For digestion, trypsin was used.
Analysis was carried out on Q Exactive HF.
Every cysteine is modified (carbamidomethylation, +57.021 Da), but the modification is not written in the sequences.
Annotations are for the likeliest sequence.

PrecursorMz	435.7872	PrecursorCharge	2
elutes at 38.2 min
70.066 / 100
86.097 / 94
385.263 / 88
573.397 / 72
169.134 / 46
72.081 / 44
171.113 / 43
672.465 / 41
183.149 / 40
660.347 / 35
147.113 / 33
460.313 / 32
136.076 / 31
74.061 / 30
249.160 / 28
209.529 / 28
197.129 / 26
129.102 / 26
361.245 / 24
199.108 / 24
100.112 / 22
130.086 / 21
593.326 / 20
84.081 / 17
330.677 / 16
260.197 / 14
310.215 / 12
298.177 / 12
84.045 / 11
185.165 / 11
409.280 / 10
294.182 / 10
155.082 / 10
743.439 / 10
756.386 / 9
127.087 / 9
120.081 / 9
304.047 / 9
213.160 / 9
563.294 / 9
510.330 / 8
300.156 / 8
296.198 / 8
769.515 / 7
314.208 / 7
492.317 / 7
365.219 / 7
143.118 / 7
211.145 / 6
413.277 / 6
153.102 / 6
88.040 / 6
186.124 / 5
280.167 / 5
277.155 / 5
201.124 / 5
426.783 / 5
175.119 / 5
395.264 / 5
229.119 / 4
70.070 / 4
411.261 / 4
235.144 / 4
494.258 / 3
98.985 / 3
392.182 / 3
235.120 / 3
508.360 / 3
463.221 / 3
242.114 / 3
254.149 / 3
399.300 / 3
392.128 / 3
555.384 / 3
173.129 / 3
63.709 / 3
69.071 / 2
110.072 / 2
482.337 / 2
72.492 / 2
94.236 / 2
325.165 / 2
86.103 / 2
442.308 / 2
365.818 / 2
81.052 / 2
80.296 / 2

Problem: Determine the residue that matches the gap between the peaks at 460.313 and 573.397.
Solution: The gap is 113.084, which matches leucine or isoleucine (L/I), residue mass 113.084.

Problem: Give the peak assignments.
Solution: 70.066 Imm-P, 72.081 Imm-V, 74.061 a1+, 84.081 Imm-K-NH3, 86.097 Imm-L/I, 129.102 y1-H2O+, 130.086 y1-NH3+, 147.113 y1+, 169.134 internal PV-CO, 171.113 a2+, 173.129 internal VT-CO, 185.165 internal VI-CO, 197.129 internal PV, 199.108 b2+, 201.124 internal VT, 213.160 internal VI, 260.197 y2+, 280.167 b3-H2O+, 296.198 internal IVT-H2O, 298.177 b3+, 310.215 internal PVI, 314.208 internal IVT, 361.245 y3+, 385.263 y7++, 409.280 internal PVIV, 411.261 b4+, 413.277 internal VIVT, 426.783 precursor-H2O++, 460.313 y4+, 482.337 a5+, 492.317 b5-H2O+, 510.330 b5+, 555.384 y5-H2O+, 573.397 y5+, 672.465 y6+, 769.515 y7+

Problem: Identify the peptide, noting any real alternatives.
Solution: TPVIVTLK, 0.99

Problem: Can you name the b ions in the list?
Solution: b2, b3, b4 and b5.